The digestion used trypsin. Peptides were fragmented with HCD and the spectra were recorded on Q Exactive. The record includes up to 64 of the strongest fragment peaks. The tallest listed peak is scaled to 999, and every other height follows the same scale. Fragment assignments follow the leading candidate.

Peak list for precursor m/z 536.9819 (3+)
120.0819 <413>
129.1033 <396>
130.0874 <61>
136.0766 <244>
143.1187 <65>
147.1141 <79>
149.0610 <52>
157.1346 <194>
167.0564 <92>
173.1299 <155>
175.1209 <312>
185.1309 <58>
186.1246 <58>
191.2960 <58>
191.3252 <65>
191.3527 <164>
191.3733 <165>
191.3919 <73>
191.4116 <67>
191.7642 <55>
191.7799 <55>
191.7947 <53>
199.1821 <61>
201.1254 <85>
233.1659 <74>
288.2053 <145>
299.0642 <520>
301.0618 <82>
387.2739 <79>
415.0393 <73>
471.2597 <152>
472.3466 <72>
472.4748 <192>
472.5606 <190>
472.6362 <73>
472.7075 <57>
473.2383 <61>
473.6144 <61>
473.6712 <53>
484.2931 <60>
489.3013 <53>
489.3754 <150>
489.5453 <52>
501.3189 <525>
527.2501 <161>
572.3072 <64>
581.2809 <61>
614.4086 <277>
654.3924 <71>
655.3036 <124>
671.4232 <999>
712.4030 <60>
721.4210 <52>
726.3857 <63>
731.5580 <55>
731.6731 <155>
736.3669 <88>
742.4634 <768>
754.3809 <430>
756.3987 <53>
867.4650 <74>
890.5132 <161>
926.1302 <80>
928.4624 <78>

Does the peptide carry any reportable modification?
The answer is yes: cyclisation to pyroglutamate on the N-terminus.

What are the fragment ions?
175.12: y(1)
288.21: y(2)
387.27: y(3)
501.32: y(4)
614.41: y(5)
671.42: y(6)
742.46: y(7)
527.25: b(5)
655.30: b(7)
754.38: b(8)
867.47: b(9)
484.29: y(4)-NH3
654.39: y(6)-NH3
736.37: b(8)-H2O
726.39: a(8)
157.13: internal-IA-CO
185.13: internal-IA

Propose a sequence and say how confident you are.
(pyro)-QATKDAGVIAGLNVLR (high, 99%)

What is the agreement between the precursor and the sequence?
Error +15.1 ppm vs. calculated m/z 536.9738.